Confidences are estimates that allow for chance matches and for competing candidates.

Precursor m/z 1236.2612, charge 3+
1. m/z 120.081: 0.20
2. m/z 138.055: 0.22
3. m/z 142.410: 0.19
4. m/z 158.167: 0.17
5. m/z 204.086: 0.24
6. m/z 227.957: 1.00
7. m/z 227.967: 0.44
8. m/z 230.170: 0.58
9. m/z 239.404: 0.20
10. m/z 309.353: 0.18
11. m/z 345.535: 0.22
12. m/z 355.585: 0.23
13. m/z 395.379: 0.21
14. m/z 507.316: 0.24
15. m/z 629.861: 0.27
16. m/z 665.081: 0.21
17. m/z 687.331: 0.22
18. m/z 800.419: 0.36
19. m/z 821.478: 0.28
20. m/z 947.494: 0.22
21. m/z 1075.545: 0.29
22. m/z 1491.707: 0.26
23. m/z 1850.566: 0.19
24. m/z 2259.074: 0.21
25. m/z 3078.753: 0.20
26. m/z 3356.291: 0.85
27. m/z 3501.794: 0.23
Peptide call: (tmt)-C(cam)PEALFQPSFLGM(ox)EAC(cam)GIHETTYNSIMK(tmt) as its M+1 isotope - 0.45; or (tmt)-C(cam)PEALFQP(ox)SFLGMEAC(cam)GIHETTYNSIMK(tmt) as its M+1 isotope - 0.10; or another sequence or form - 0.45
The site of the modification is ambiguous.
Measured neutral mass: 3705.762 Da (M+1 peak)
Identified fragments (top candidate):
120.081  F immonium
230.170  cleaved tag
507.316  y2
687.331  b4
800.419  b5
821.478  y5
947.494  b6
1075.545  b7

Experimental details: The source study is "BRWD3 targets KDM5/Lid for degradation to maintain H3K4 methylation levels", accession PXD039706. Source organism: Drosophila melanogaster. The sample: material: embryos; time: 18-24 h after egg laying; extract: anti-HA immunoprecipitation; mixed conditions: BRWD3-HA IP and Oregon-R control IP, 3 replicates each. The digesting enzyme was trypsin. Peptides were fragmented with HCD and the spectra were recorded on Orbitrap Fusion.